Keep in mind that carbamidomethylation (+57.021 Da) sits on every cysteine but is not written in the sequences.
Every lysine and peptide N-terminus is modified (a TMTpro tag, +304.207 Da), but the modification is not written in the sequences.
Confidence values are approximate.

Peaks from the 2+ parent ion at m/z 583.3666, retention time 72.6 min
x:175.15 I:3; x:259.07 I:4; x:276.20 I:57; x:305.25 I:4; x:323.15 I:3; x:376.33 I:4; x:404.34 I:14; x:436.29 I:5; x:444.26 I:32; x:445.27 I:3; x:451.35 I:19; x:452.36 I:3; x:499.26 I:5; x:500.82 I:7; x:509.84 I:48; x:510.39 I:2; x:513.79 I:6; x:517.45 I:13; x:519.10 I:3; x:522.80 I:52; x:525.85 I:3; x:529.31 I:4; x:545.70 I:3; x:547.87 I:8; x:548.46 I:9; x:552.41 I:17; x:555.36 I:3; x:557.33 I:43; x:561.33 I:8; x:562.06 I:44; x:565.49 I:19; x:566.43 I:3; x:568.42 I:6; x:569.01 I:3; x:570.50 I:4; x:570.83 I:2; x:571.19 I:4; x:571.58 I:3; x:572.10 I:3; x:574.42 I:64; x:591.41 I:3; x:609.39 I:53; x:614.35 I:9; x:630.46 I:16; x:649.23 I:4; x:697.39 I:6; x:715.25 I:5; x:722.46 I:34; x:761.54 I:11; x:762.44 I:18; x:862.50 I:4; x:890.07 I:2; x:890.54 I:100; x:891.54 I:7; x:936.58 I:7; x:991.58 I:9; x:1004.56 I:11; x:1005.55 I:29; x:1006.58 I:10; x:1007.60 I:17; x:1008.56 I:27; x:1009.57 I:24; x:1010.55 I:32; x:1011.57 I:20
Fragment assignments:
y1 175.15
y2 276.20
y4 552.41
y6 762.44
b1 404.34
b2 517.45
b3 614.35
b5 890.54
b6 991.58
a1 376.33
parent-H2O^2+ 574.42
b5 13C 891.54
Sequences that fit: {"VLPYLTR": "95%"}
Mods: only the fixed ones; Monoisotopic mass: 1164.7191 Da; Bonds covered: 5 of 6; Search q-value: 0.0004; Source protein: Dynamin family protein (J4032_30560, A0ABY3WXF1); Residues: 113-119; Taxon: Streptomyces formicae; Measured neutral mass: 1164.719 Da

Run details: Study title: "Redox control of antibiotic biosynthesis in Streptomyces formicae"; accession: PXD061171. The sample comes from Streptomyces formicae. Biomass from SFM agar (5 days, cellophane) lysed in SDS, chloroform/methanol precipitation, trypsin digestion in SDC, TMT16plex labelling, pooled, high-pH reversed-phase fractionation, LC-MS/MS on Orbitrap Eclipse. The proteins were cleaved with trypsin. The instrument was Orbitrap Eclipse, and the fragmentation method was CID. Fragment masses are of low resolution, good to about 0.5 m/z.